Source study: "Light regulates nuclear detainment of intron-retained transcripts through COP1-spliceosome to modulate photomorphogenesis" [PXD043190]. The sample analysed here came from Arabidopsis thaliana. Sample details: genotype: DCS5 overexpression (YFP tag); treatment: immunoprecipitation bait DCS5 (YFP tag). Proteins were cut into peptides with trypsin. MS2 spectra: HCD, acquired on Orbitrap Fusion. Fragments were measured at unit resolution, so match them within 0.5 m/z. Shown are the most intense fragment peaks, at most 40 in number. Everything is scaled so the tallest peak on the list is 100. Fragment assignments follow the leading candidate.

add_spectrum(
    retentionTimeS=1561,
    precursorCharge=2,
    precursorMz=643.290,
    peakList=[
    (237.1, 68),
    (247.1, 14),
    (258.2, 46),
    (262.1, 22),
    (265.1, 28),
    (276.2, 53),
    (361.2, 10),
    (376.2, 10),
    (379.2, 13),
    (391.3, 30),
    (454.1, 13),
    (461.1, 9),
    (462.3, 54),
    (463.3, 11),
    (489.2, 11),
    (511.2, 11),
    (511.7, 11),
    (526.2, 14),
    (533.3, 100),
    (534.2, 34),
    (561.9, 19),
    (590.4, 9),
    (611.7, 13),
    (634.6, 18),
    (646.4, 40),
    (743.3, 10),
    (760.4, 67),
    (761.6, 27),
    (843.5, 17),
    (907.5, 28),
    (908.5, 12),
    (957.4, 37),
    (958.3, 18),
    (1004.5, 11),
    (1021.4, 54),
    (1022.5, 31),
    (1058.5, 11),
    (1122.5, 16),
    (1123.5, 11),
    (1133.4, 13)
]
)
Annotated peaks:
- y2 +EK, 276.2
- y3 +D, 391.3
- y4 +A, 462.3
- y5 +A, 533.3
- y6 +I, 646.4
- y7 +N, 760.4
- y8 +M(ox), 907.5
- y9 +N, 1021.4
- y9++, 511.2
- y10 +T, 1122.5
- y10++, 561.9
- b2 +YT, 265.1
- b3 +N, 379.2
- b4 +M(ox), 526.2
- y7-NH3, 743.3
- y9-NH3, 1004.5
- b2-H2O, 247.1
- b3-H2O, 361.2
- a2, 237.1
- y2-H2O or y5-H2O++, 258.2
- prec-H2O++, 634.6
- y4 isotope, 463.3
- y5 isotope, 534.2
- y7 isotope, 761.6
- y8 isotope, 908.5
- y9 isotope, 1022.5
- y10 isotope, 1123.5
Leading candidate: YTNM(ox)NIAADEK
Match probability: 99%
Not ruled out: none close
Mods: oxidation on M4; Chemical formula: C53H84N14O21S; Calculated monoisotopic mass: 1284.5656 Da; Intensity explained: 81%; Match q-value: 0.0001